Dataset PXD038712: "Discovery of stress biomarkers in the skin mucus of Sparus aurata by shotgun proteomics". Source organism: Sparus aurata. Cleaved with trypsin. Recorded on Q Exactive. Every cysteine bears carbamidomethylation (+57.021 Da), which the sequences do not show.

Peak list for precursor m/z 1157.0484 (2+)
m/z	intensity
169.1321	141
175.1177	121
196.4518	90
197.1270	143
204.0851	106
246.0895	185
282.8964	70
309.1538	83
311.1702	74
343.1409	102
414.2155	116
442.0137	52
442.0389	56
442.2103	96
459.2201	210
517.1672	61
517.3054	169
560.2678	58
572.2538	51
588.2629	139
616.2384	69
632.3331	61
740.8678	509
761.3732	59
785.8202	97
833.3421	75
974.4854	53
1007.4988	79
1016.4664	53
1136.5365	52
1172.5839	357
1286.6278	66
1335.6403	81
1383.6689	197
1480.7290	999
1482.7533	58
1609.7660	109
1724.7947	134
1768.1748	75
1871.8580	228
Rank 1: MNPVFDEPPNPTNVEDTLQR
Confidence in the match: very high
Mods: none
Molecular formula: C99H153N27O35S
Precursor error: +3.4 ppm
Matched intensity: 81%
Species: Sparus aurata
Observed mass: 2312.082 Da
Peaks accounted for:
175.1177 y_1
517.3054 y_4
632.3331 y_5
761.3732 y_6
974.4854 y_8
1172.5839 y_10
1286.6278 y_11
1383.6689 y_12
1480.7290 y_13
740.8678 y_13++
1609.7660 y_14
1724.7947 y_15
1871.8580 y_16
246.0895 b_2
343.1409 b_3
442.2103 b_4
833.3421 b_7
572.2538 b_5-NH3
414.2155 a_4
169.1321 internal-PV-CO
197.1270 internal-PV
309.1538 internal-PPN
311.1702 internal-NPV
459.2201 internal-PVFD
588.2629 internal-PVFDE